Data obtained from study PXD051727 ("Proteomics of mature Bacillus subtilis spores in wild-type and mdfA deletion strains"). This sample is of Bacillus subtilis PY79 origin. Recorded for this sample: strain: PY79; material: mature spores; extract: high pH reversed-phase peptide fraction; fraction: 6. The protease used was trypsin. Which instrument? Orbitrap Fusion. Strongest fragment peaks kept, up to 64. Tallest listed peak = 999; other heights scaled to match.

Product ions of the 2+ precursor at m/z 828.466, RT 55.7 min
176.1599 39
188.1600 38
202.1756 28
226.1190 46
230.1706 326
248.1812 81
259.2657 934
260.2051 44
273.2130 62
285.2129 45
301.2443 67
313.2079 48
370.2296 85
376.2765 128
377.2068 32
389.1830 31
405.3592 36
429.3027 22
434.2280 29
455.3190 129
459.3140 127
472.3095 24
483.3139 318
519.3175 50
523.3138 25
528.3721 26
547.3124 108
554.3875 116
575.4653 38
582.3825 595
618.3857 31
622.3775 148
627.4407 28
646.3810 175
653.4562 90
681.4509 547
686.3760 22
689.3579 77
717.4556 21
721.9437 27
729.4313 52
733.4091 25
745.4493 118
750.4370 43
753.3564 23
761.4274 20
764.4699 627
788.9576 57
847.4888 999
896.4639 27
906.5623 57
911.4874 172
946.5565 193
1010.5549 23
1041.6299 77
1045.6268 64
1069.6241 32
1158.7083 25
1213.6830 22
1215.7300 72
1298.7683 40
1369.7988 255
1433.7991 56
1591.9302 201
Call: (+229.16)-M(+15.99)GLVVPQYM(+15.99)K(+229.16)
Posterior probability: 0.90
PTMs: a TMT 6/10/11-plex tag on the N-terminus, oxidation on M1, oxidation on M9 and a TMT 6/10/11-plex tag on K10 | Elemental formula: C69[13C]8H128N14[15N]2O19S2 | Matched intensity: 56% | Backbone bonds with an ion: 8 of 9 | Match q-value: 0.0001 | Organism: Bacillus subtilis | Order taken from the database: P6-Q7
What each peak is:
230.1706 → cleaved tag
370.2296 → b2-CH4SO
376.2765 → y1
377.2068 → b1
434.2280 → b2
459.3140 → y2-CH4SO
483.3139 → b3-CH4SO
519.3175 → a3
523.3138 → y2
547.3124 → b3
582.3825 → b4-CH4SO
618.3857 → a4
622.3775 → y3-CH4SO
646.3810 → b4
681.4509 → b5-CH4SO
686.3760 → y3
717.4556 → a5
745.4493 → b5
750.4370 → y4-CH4SO
847.4888 → y5-CH4SO
906.5623 → b7-CH4SO
911.4874 → y5
946.5565 → y6-CH4SO
1010.5549 → y6
1045.6268 → y7-CH4SO
1069.6241 → b8-CH4SO
1158.7083 → y8-CH4SO
1215.7300 → y9-CH4SO